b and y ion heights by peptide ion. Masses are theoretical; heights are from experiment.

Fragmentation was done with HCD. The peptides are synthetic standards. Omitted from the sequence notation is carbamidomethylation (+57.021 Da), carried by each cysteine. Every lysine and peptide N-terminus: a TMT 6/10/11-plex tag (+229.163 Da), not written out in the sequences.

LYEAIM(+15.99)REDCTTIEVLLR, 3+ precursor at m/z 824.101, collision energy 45
175.12|100 y1
288.20|11 y2
343.25|83 b1
401.29|10 y3
500.36|32 y4
506.32|32 b2
629.40|14 y5
635.36|69 b3
706.40|70 b4
742.48|12 y6
819.48|22 b5
843.53|13 y7
944.58|13 y8
1104.61|25 y9
1148.59|3 b17^2+
1219.64|8 y10
1348.68|4 y11

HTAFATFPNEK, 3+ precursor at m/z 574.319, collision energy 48
184.12|5 b1^2+
234.64|27 b2^2+
270.16|29 b3^2+
343.69|9 b4^2+
358.71|5 y4^2+
367.23|70 b1
376.28|50 y1
379.21|2 b5^2+
468.28|55 b2
505.32|35 y2
539.31|100 b3
619.36|54 y3
686.38|43 b4
716.41|36 y4
757.42|18 b5
858.47|2 b6

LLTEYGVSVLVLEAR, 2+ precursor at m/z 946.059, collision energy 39
175.12|37 y1
246.16|69 y2
343.25|100 b1
375.20|7 y3
456.34|47 b2
488.28|8 y4
557.39|21 b3
587.35|14 y5
686.43|31 b4
700.44|6 y6
799.50|4 y7
849.49|12 b5
886.54|9 y8
906.51|18 b6
985.60|4 y9
1005.58|10 b7
1042.63|14 y10
1092.61|9 b8
1191.68|4 b9
1205.69|16 y11
1304.77|5 b10
1334.73|7 y12
1403.83|2 b11
1435.78|12 y13
1548.86|9 y14

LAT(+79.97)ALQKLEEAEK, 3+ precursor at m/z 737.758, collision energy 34
343.25|47 b1
376.28|39 y1
414.29|36 b2
505.32|18 y2
576.36|29 y3
595.31|6 b3
632.88|17 b7^2+
652.89|23 y7^2+
666.34|3 b4
689.42|26 b8^2+
716.92|38 y8^2+
753.94|17 b9^2+
773.47|21 y9^2+
779.43|8 b5
808.98|100 y10^2+
818.46|10 b10^2+
834.44|22 y5
907.49|4 b6
918.50|5 b12^2+
935.01|5 y12^2+
947.52|15 y6

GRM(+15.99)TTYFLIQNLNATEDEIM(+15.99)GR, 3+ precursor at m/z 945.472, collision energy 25
175.12|11 y1
492.26|8 y4
551.78|6 b7^2+
608.32|23 b8^2+
621.30|11 y5
664.87|38 b9^2+
728.89|33 b10^2+
736.33|10 y6
785.92|44 b11^2+
842.46|42 b12^2+
865.37|11 y7
899.48|17 b13^2+
935.00|29 b14^2+
940.46|100 y16^2+
966.42|25 y8
985.52|11 b15^2+
1037.46|13 y9
1050.04|11 b16^2+
1107.56|14 b17^2+
1151.50|32 y10
1264.58|16 y11
1328.72|14 b9
1378.63|11 y12
1506.69|9 y13

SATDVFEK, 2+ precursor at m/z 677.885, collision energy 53
317.20|77 b1
376.28|25 y1
388.24|31 b2
489.29|16 b3
505.32|8 y2
604.31|100 b4
652.39|4 y3
703.38|4 b5
751.46|2 y4

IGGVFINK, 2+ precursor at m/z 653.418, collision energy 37
343.25|64 b1
376.28|100 y1
400.28|17 b2
457.30|30 b3
490.32|67 y2
556.37|58 b4
603.40|39 y3
703.43|42 b5
750.47|27 y4
816.52|15 b6
963.58|24 y7

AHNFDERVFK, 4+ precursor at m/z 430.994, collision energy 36
219.64|34 b2^2+
276.66|28 b3^2+
301.21|68 b1
350.19|3 b4^2+
367.19|2 b7^3+
376.28|31 y1
389.76|20 y4^2+
407.71|8 b5^2+
438.27|53 b2
454.28|100 y5^2+
472.23|1 b6^2+
511.80|36 y6^2+
523.34|34 y2
552.31|10 b3
585.33|26 y7^2+
622.41|18 y3
642.35|21 y8^2+
814.40|2 b5

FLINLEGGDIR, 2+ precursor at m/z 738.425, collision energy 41
175.12|31 y1
288.20|100 y2
377.24|37 b1
490.32|33 b2
517.27|10 y5
603.41|16 b3
646.32|2 y6
717.45|23 b4
759.40|3 y7
830.53|6 b5
873.44|5 y8
959.58|4 b6
986.53|5 y9
1073.62|1 b8
1099.61|6 y10
1188.65|6 b9

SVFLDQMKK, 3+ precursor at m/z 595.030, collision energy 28
317.20|6 b1
367.27|3 y2^2+
376.28|8 y1
416.27|5 b2
432.79|3 y3^2+
496.82|100 y4^2+
554.33|4 y5^2+
563.34|6 b3
610.88|5 y6^2+
676.42|4 b4
684.41|13 y7^2+
704.41|5 b8^2+
733.94|7 y8^2+
791.45|35 b5

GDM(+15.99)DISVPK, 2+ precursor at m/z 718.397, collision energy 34
287.19|4 b1
376.28|12 y1
402.22|24 b2
444.27|3 y6^2+
473.33|100 y2
549.25|1 b3
572.40|9 y3
659.43|12 y4
664.28|15 b4
772.51|17 y5
777.37|5 b5
864.40|10 b6
887.54|3 y6
963.47|9 b7
1034.58|2 y7

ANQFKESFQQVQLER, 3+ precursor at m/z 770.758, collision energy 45
175.12|100 y1
301.21|43 b1
304.16|12 y2
415.25|43 b2
417.25|14 y3
524.32|22 b5^2+
543.31|52 b3
545.30|19 y4
588.84|28 b6^2+
632.36|33 b7^2+
644.37|16 y5
690.38|31 b4
705.89|20 b8^2+
769.92|30 b9^2+
772.43|13 y6
810.95|3 y11^2+
833.95|13 b10^2+
883.49|9 b11^2+
884.48|4 y12^2+
900.49|12 y7
947.51|3 b12^2+
948.51|2 y13^2+
1005.53|2 y14^2+
1047.56|12 y8
1134.59|26 y9
1176.68|2 b6
1263.63|16 y10
1410.78|1 b8
1538.84|1 b9
1620.89|2 y11